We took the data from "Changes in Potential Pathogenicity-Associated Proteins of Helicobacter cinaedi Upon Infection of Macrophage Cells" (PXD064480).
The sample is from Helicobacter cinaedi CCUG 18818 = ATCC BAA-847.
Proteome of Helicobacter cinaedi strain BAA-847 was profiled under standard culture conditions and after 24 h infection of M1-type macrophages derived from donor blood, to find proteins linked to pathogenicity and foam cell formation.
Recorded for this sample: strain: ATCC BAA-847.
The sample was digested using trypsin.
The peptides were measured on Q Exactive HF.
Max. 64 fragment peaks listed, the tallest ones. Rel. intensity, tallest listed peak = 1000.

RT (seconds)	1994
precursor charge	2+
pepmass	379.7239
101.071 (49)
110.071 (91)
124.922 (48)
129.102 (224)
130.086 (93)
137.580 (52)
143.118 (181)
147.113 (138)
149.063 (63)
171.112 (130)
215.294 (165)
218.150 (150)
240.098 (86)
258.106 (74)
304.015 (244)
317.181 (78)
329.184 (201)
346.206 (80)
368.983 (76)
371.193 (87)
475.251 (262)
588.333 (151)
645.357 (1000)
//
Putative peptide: IGIEQAK
Reliability: very strong, 99%
PTMs: none; Elemental formula: C33H59N9O11; Theoretical neutral mass: 757.4334 Da; Mass error: -0.2 ppm; Intensity explained: 78%; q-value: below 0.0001; Precursor neutral mass: 757.433 Da; Stretches of unproven order: none
Matched peaks: y6 at 645.357, y4 at 475.251, y1-H2O at 129.102, y3-NH3 at 329.184, a2 at 143.118, y5 at 588.333, y2 at 218.150, y1 at 147.113, b2 at 171.112, y1-NH3 at 130.086, internal IEQ at 371.193, internal EQ-H2O at 240.098, y3 at 346.206, internal EQ at 258.106, imm. Q at 101.071